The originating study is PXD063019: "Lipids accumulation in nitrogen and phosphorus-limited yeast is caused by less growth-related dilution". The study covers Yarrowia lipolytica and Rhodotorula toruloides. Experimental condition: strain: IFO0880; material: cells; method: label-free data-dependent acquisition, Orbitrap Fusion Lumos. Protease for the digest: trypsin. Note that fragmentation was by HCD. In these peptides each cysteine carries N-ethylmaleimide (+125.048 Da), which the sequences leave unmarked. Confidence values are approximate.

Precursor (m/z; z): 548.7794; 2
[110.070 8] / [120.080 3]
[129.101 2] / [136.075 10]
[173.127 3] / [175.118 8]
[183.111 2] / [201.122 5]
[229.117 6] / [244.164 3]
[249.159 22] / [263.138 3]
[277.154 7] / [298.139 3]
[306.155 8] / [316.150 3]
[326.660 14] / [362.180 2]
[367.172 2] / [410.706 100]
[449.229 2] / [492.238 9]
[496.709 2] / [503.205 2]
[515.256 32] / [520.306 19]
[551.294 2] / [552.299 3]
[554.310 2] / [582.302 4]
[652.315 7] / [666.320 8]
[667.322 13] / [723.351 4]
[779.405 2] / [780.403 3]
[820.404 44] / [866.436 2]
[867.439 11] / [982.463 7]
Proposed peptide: LYPAHPAGDR
Estimated confidence: 99%
PTMs: none | Chemical formula: C49H73N15O14 | Theoretical neutral mass: 1095.5461 Da | Precursor error: -1.7 ppm | Intensity explained: 72% | Residues whose order the peaks leave open: P6-D9
Labelled peaks: 110.070 -> Imm-H; 136.075 -> Imm-Y; 175.118 -> y1; 249.159 -> a2; 277.154 -> b2; 306.155 -> internal-PAH; 326.660 -> y6 2+; 362.180 -> y7 2+; 410.706 -> y8 2+; 492.238 -> y9 2+; 515.256 -> y5; 554.310 -> a5; 582.302 -> b5; 652.315 -> y6; 723.351 -> y7; 820.404 -> y8